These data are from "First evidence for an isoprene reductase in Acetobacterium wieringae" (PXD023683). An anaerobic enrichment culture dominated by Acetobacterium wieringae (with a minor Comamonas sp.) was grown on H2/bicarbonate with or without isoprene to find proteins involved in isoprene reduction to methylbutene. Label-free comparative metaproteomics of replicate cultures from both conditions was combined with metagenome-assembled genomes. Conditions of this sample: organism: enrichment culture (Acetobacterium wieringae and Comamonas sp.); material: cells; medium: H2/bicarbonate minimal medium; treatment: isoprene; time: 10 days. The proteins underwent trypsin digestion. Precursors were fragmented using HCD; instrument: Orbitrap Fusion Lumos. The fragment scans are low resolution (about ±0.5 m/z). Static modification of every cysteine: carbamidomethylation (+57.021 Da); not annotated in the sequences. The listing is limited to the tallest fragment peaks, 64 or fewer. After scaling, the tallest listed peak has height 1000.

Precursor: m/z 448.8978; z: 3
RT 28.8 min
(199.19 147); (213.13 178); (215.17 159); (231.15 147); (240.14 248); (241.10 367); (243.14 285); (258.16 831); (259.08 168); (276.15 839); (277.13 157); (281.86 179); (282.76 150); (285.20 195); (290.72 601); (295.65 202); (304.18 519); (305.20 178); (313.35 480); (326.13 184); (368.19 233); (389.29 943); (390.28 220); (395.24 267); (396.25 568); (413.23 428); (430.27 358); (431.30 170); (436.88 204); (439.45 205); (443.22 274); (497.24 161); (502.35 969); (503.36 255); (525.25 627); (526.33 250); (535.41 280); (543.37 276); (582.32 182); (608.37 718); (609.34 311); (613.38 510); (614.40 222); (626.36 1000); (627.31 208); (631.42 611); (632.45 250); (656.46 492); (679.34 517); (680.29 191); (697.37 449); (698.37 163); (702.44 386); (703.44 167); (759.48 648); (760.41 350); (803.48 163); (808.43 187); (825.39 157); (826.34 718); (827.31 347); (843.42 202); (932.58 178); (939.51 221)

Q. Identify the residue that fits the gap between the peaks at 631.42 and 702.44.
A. The observed gap, 71.02, agrees with the residue mass of alanine (A), 71.04.

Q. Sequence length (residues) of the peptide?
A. Number of residues: 11.

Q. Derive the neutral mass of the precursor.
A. The value is 1343.672 Da, the product of (m/z − 1.00728) and 3.

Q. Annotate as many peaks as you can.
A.
* 258.16 = b_2-H2O or y_2-H2O
* 276.15 = y_2 or b_2
* 389.29 = y_3
* 390.28 = y_3 13C
* 395.24 = b_3-H2O
* 413.23 = b_3
* 443.22 = precursor-H2O+++
* 502.35 = y_4
* 503.36 = y_4 13C
* 525.25 = b_4-NH3
* 526.33 = b_4-NH3 13C
* 535.41 = b_9++ or y_9++
* 631.42 = y_5
* 632.45 = y_5 13C
* 702.44 = y_6
* 703.44 = y_6 13C
* 803.48 = y_7
* 825.39 = b_7-H2O
* 843.42 = b_7
* 932.58 = y_8

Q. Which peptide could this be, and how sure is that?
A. QFHETAELLEK (very strong, 99%)

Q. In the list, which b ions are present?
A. b3 and b7.

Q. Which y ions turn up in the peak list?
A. y3, y4, y5, y6, y7 and y8.

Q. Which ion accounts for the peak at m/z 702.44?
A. m/z 702.44 is y_6: the last 6 residues (AELLEK), charge 1+.

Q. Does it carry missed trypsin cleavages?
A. Zero.